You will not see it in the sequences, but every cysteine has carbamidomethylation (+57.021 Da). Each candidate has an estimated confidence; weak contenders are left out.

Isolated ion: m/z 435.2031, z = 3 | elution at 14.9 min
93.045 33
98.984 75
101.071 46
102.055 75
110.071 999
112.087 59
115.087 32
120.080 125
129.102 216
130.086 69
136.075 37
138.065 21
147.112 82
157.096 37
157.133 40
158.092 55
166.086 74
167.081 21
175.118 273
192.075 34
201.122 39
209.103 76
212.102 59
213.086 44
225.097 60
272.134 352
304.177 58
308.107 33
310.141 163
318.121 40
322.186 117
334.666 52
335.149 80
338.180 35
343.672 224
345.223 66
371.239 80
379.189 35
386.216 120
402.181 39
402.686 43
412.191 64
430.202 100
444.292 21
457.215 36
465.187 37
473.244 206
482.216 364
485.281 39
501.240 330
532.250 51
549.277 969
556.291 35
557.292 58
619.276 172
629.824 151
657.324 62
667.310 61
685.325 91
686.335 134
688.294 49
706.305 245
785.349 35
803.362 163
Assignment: RN(deam)GTAPSHFCR
Reliability: firm, 99%
Modified residues: deamidation on N2
Formula: C53H82N20O17S
Precursor mass error: -1.0 ppm
Cleavages seen: 8 of 10
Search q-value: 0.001
Species: Mytilus edulis
Precursor neutral mass: 1302.587 Da
What each peak is:
mz,ion
175.118,y1 +R
335.149,y2 +C
482.216,y3 +F
619.276,y4 +H
310.141,y4++
706.305,y5 +S
803.362,y6 +P
402.181,y6++
272.134,b2 +RN(deam)
430.202,b4 +GT
501.240,b5 +A
685.325,b7 +PS
158.092,y1-NH3
318.121,y2-NH3
465.187,y3-NH3
688.294,y5-H2O
785.349,y6-H2O
412.191,b4-H2O
667.310,b7-H2O
402.686,b8-H2O++
473.244,a5
225.097,SH internal
308.107,FC internal
110.071,immonium H
112.087,immonium R-NH3
120.080,immonium F

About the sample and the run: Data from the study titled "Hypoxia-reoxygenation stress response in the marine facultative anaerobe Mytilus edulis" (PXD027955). Material from Mytilus edulis was analysed. Recorded for this sample: material: digestive gland mitochondria; extract: phosphoprotein enrichment; treatment: hypoxia-reoxygenation (10 min anoxia, 15 min reoxygenation). The protease used was trypsin. Measured on Q Exactive.